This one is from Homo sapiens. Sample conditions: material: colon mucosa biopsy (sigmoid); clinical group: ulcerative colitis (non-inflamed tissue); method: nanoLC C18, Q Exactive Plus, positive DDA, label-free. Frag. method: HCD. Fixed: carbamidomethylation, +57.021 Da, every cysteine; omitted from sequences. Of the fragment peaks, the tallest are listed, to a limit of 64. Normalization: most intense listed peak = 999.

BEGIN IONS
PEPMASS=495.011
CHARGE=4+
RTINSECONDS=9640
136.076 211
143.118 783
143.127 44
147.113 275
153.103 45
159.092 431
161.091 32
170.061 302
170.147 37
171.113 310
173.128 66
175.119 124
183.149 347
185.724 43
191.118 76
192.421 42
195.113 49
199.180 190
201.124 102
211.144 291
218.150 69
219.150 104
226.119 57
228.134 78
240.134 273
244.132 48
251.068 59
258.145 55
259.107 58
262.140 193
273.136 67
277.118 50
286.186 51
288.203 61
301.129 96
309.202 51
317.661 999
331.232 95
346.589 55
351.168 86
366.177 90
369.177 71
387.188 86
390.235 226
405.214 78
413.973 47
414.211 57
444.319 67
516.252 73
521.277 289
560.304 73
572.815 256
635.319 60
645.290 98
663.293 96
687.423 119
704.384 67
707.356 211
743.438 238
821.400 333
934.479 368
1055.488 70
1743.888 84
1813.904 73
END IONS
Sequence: AVEKEFEPLLNWMKDK, firm, 99%
Explained intensity: 43%
Protein match: Endoplasmin (HSP90B1, P14625)
Location: 610-625
Organism: Homo sapiens
Precursor neutral mass: 1976.015 Da
Order not fixed by the main ion series: A1-V2, E3-E7, P8-L9
What each peak is: a2 = 143.12, y1 = 147.11, b2-H2O = 153.10, Imm-W = 159.09, b2 = 171.11, y2-H2O = 244.13, y2 = 262.14, internal-EKE-H2O = 369.18, internal-EKE = 387.19, y3 = 390.24, internal-KEF = 405.21, internal-LNW = 414.21, y4 = 521.28, y9++ = 572.82, y5 = 707.36, y6 = 821.40, y7 = 934.48, b15-NH3 = 1813.90